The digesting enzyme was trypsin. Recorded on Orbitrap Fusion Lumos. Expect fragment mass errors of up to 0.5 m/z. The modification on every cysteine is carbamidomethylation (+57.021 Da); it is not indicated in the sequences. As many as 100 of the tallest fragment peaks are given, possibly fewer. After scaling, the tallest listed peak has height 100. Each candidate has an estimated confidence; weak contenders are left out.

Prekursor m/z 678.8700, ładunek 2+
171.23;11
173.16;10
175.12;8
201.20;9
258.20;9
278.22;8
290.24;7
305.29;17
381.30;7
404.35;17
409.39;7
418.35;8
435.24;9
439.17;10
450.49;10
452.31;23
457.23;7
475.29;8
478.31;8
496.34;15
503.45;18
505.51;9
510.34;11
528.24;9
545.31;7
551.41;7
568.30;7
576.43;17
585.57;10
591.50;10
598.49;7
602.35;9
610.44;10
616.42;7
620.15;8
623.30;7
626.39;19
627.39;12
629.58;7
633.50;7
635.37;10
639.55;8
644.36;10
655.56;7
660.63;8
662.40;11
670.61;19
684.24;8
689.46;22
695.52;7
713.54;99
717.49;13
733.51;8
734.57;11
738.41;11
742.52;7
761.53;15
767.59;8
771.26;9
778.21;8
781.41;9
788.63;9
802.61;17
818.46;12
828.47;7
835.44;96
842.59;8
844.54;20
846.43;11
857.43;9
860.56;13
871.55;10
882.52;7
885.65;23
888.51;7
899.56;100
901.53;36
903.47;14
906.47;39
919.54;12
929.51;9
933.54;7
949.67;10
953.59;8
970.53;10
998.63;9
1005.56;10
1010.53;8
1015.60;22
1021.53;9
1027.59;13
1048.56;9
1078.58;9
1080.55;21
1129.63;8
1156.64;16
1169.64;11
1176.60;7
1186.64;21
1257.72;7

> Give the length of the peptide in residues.
Length: 14 residues.

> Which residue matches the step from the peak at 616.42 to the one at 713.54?
The interval measures 97.12 and matches proline (P), residue mass 97.05.

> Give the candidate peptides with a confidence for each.
#1 VAGNNGMPIVVTGK (prob. 99%)

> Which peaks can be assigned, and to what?
y(3)+ 305.29 | y(4)+ 404.35 | y(5)+ 503.45 | y(6)+ 616.42 | y(7)+ 713.54 | y(8)+ 844.54 | y(9)+ 901.53 | y(10)+ 1015.60 | y(11)+ 1129.63 | y(12)+ 1186.64 | y(13)+ 1257.72 | y(13)++ 629.58 | b(2)+ 171.23 | b(7)+ 644.36 | b(10)+ 953.59 | y(6)-H2O+ 598.49 | y(7)-H2O+ 695.52 | y(10)-NH3+ 998.63 | y(12)-NH3+ 1169.64 | b(5)-NH3+ 439.17 | b(6)-NH3+ 496.34 | b(7)-H2O+ 626.39

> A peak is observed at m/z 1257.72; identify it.
For m/z 1257.72, the assignment is y(13)+: the last 13 residues (AGNNGMPIVVTGK), charge 1+.

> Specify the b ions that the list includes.
b2, b7 and b10.